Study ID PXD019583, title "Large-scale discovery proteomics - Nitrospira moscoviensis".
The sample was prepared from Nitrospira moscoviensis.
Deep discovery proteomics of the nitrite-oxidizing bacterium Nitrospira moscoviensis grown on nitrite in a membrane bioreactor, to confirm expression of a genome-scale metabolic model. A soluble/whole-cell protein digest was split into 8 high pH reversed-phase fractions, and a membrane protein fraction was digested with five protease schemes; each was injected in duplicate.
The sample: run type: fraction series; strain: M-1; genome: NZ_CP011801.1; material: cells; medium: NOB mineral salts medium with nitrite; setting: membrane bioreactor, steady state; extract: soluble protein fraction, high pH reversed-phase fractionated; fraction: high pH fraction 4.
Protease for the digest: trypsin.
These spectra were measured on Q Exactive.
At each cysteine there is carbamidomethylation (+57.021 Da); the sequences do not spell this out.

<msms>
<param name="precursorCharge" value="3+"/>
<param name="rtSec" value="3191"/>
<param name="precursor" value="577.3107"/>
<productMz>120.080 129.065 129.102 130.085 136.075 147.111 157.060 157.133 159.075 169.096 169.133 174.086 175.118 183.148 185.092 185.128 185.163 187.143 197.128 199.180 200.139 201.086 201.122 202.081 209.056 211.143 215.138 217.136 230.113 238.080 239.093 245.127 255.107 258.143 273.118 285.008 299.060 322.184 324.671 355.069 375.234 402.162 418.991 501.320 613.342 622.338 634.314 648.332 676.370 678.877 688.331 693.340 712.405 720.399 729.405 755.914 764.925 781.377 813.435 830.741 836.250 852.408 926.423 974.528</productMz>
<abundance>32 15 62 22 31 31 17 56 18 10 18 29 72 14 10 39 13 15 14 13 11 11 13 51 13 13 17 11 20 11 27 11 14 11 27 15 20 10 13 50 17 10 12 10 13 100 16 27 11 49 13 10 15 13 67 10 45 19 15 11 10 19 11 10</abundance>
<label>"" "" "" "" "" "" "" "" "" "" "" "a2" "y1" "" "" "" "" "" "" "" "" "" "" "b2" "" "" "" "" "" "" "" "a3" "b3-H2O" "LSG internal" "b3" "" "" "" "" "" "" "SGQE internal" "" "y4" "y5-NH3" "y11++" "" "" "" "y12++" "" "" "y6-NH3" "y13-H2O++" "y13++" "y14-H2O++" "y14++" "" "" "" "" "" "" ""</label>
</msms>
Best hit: NSATLSGQEIVEAVRR, 90%
Source protein: Ribbon-helix-helix protein CopG domain-containing protein (NITMOv2_0938, A0A0K2G9V2); Species: Nitrospira moscoviensis; Precursor neutral mass: 1728.910 Da; Order not shown by the fragments: N1-S2, S6-E12, A13-R15